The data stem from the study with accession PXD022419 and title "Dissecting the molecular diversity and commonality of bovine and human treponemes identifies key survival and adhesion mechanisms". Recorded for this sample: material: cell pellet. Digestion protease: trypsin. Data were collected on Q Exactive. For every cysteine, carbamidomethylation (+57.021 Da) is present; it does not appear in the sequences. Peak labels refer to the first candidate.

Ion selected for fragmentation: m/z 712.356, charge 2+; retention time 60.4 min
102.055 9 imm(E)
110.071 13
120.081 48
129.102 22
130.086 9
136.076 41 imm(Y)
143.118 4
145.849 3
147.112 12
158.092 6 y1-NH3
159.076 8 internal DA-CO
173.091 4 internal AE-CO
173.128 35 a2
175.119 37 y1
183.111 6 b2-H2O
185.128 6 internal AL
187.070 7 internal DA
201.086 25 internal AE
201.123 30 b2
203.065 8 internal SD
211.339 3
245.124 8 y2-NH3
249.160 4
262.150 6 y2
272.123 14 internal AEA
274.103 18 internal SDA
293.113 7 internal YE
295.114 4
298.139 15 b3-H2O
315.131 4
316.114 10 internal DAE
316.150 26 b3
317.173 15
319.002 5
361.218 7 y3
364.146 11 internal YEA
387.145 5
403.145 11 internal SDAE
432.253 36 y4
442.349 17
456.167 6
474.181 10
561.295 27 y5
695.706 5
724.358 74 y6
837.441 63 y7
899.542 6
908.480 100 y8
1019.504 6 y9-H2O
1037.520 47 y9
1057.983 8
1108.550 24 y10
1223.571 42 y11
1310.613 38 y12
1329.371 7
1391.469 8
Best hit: ISDAEALYEAVSR
Est. probability: 99%
Chemical formula: C61H98N16O23 | Monoisotopic mass: 1422.6991 Da | Bonds covered: 12 of 12 | Protein match: Phosphoenolpyruvate-protein phosphotransferase (HMPREF9195_00301, A0AA87NU77) | Residues: 556-568 | Residues whose order the peaks leave open: none